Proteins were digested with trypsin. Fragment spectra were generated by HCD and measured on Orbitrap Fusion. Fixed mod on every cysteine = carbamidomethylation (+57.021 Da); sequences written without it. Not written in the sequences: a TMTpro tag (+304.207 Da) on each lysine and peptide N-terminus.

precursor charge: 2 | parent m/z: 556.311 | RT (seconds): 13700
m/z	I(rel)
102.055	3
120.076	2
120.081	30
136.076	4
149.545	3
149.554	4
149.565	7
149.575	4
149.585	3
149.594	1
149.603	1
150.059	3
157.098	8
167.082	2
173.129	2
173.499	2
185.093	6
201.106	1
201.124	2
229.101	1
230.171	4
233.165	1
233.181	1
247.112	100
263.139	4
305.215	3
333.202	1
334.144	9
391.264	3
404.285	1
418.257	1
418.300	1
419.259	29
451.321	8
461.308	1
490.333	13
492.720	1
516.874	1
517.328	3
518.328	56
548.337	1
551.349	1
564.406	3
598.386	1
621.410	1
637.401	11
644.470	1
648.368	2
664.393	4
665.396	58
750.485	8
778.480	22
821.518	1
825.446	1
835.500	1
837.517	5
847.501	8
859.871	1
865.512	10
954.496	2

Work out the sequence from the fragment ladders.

Precursor m/z = 556.311, charge = 2+, neutral mass = 1110.607 Da.

The y-ion series, read from the C-terminus, with a start of 19.018 (water plus a proton):
y1 150.059: +131.041 = M
y2 247.112: +97.053 = P
y3 334.144: +87.032 = S
The gap from the last y ion to the whole peptide (MH+) is 777.47, which corresponds to an unread stretch

b ladder, starting at 1.007 for a proton, read from the N-terminus:
b1 419.259: +418.252 = N with the terminal +304.21
b2 518.328: +99.069 = V
b3 665.396: +147.068 = F
b4 778.480: +113.084 = L/I
b5 865.512: +87.032 = S
Whole peptide (MH+, less water) minus the last b ion: 228.09 = a gap (could be D + L/I, or E + V, or M + P, or N + N, in either order)

With a calculated mass of 1110.607 Da, NVFLSPM is the matched peptide. Telling L from I takes more than these masses.

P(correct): 99%
Annotation:
- y1 +M, 150.059
- y2 +P, 247.112
- y3 +S, 334.144
- b1 +N, 419.259
- b2 +V, 518.328
- b3 +F, 665.396
- b4 +L, 778.480
- b5 +S, 865.512
- y2-18, 229.101
- b3-17, 648.368
- b5-18, 847.501
- a1, 391.264
- a2, 490.333
- a3, 637.401
- a4, 750.485
- a5, 837.517
- internal SP-28, 157.098
- internal SP-18, 167.082
- internal LS-28, 173.129
- internal SP, 185.093
- internal LS, 201.124
- imm(F), 120.081
- whole tag, 305.215